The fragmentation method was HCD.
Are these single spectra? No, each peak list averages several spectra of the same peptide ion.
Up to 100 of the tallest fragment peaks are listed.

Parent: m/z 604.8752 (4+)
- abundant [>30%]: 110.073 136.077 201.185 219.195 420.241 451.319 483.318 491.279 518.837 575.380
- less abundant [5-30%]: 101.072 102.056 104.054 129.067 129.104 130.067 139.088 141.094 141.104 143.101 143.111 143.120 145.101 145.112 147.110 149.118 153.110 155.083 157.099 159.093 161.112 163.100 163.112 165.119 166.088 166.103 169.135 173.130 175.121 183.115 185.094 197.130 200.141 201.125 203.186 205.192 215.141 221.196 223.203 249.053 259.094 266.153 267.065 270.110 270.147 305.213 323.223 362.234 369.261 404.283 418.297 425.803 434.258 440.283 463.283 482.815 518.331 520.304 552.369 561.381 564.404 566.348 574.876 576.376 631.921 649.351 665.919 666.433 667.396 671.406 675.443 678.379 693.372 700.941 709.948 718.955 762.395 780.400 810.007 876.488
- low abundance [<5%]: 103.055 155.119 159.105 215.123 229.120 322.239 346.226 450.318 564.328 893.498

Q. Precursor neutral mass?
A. Take the m/z, subtract 1.00728, multiply what remains by 4, and you get 2415.472 Da.

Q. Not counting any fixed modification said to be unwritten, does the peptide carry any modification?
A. Yes. To be listed: an iTRAQ 8-plex tag on the N-terminus, an iTRAQ 8-plex tag on K1 and an iTRAQ 8-plex tag on K14.

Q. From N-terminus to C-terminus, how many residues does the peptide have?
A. 14 residues long.

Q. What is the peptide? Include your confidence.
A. {"(+304.21)-K(+304.21)IDAIISSLSITDK(+304.21)": 0.99}

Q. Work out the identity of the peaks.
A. 305.213 is tag ion, 369.261 is b1²⁺, 425.803 is b2²⁺, 434.258 is y5²⁺, 451.319 is y1, 483.318 is b3²⁺, 518.837 is b4²⁺, 566.348 is y2, 575.380 is b5²⁺, 631.921 is b6²⁺, 666.433 is b7-H2O²⁺, 667.396 is y3, 675.443 is b7²⁺, 709.948 is b8-H2O²⁺, 718.955 is b8²⁺, 810.007 is b10-H2O²⁺

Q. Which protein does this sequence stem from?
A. Lysine/arginine/ornithine-binding periplasmic protein (argT, P09551), residues 85 to 98.